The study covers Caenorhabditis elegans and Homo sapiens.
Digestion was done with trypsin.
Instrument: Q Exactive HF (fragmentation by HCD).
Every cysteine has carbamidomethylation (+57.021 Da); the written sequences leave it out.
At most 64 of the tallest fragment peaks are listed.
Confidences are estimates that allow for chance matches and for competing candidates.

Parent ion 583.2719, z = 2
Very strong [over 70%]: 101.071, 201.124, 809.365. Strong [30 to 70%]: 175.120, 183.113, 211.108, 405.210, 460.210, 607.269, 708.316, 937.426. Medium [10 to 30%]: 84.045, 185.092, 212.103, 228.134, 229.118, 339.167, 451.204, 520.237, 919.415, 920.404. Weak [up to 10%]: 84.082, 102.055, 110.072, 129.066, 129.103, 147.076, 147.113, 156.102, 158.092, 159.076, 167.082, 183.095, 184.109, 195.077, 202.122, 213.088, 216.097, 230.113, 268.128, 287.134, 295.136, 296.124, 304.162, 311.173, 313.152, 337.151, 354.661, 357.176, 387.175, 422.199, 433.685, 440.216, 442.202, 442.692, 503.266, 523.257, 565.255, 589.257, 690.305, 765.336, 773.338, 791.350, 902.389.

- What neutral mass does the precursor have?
  Neutral mass: 1164.529 Da; formula: (m/z − 1.00728) × 2.

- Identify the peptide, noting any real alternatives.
  1) EVQTTSDTER, 0.99

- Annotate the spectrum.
  immonium E-H2O	84.045
immonium Q	101.071
a1	102.055
y1-NH3	158.092
y1	175.120
a2	201.124
b2-H2O	211.108
internal QT-H2O	212.103
internal VQ	228.134
b2	229.118
internal QT	230.113
y2-NH3	287.134
y5-H2O++	295.136
y2	304.162
b3-H2O	339.167
y6++	354.661
b3	357.176
y3	405.210
b4-H2O	440.216
y8-H2O++	460.210
y4	520.237
y5-H2O	589.257
y5	607.269
y6-H2O	690.305
y6	708.316
y7-H2O	791.350
y7	809.365
y8-H2O	919.415
y8-NH3	920.404
y8	937.426

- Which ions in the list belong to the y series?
  y1, y2, y3, y4, y5, y6, y7 and y8.